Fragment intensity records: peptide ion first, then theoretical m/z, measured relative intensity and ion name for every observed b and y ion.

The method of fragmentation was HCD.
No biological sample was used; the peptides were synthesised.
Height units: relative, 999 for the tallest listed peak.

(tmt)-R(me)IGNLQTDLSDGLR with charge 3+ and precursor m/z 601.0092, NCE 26
- 175.1190; 200 "y1"
- 342.7213; 80 "b4^2"
- 345.2245; 999 "y3"
- 399.2634; 140 "b5^2"
- 463.2927; 310 "b6^2"
- 513.8165; 110 "b7^2"
- 547.2834; 180 "y5"
- 571.3300; 729 "b8^2"
- 627.8720; 70 "b9^2"
- 660.3675; 310 "y6"
- 728.9015; 669 "b11^2"
- 757.4122; 160 "b12^2"
- 775.3945; 90 "y7"
- 813.9543; 70 "b13^2"
- 876.4421; 190 "y8"
- 1004.5007; 90 "y9"

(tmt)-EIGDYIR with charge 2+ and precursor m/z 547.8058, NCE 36
- 175.1190; 460 "y1"
- 288.2030; 30 "y2"
- 359.2128; 180 "b1"
- 451.2664; 609 "y3"
- 472.2969; 80 "b2"
- 529.3184; 50 "b3"
- 623.3148; 80 "y5"
- 644.3453; 999 "b4"
- 736.3988; 170 "y6"
- 807.4086; 470 "b5"
- 920.4927; 100 "b6"

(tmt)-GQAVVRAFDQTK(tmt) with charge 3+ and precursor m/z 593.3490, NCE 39
- 287.1917; 75 "b1"
- 376.2757; 249 "y1"
- 415.2502; 124 "b2"
- 420.7663; 133 "b6^2"
- 456.2849; 18 "b7^2"
- 469.7609; 4 "y6^2"
- 477.3234; 191 "y2"
- 486.2874; 284 "b3"
- 529.8190; 44 "b8^2"
- 547.8114; 18 "y7^2"
- 585.3558; 409 "b4"
- 587.3325; 999 "b9^2"
- 597.3456; 27 "y8^2"
- 605.3820; 444 "y3"
- 646.8798; 27 "y9^2"
- 651.3618; 44 "b10^2"
- 682.3984; 49 "y10^2"
- 684.4242; 115 "b5"
- 701.8857; 22 "b11^2"
- 720.4089; 124 "y4"
- 746.4277; 18 "y11^2"
- 867.4774; 67 "y5"
- 938.5145; 75 "y6"
- 1173.6577; 22 "b9"

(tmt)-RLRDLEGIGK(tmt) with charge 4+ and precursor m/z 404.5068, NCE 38
- 188.6415; 20 "y1^2"
- 193.6393; 20 "b1^2"
- 217.1522; 20 "y2^2"
- 257.4993; 270 "b4^3"
- 295.1940; 20 "b5^3"
- 328.2319; 40 "b3^2"
- 338.2082; 120 "b6^3"
- 357.2154; 170 "b7^3"
- 376.2757; 240 "y1"
- 385.7454; 140 "b4^2"
- 433.2972; 999 "y2"
- 442.2874; 40 "b5^2"
- 506.8087; 200 "b6^2"
- 535.3194; 280 "b7^2"
- 546.3813; 20 "y3"
- 603.4027; 40 "y4"

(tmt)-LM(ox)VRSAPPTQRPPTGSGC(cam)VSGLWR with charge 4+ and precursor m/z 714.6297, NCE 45
- 175.1190; 999 "y1"
- 343.2543; 460 "b1"
- 359.2057; 50 "y6^2"
- 361.1983; 140 "y2"
- 373.2332; 70 "b4^2"
- 452.2678; 230 "b6^2"
- 474.2823; 50 "y3"
- 490.2897; 120 "b2"
- 500.7942; 40 "b7^2"
- 531.3038; 140 "y4"
- 549.3206; 40 "b8^2"
- 589.3581; 70 "b3"
- 599.8444; 60 "b9^2"
- 618.3358; 320 "y5"
- 638.8088; 50 "y12^2"
- 651.6635; 60 "y18^3"
- 687.3351; 150 "y13^2"
- 717.4042; 200 "y6"
- 765.3857; 50 "y14^2"
- 829.4150; 40 "y15^2"
- 877.4349; 90 "y7"
- 879.9388; 90 "y16^2"
- 928.4652; 360 "y17^2"
- 934.4564; 180 "y8"
- 976.9916; 410 "y18^2"
- 1012.5102; 190 "y19^2"
- 1021.4884; 110 "y9"
- 1056.0261; 150 "y20^2"
- 1078.5099; 320 "y10"
- 1179.5575; 160 "y11"
- 1276.6102; 320 "y12"
- 1373.6631; 619 "y13"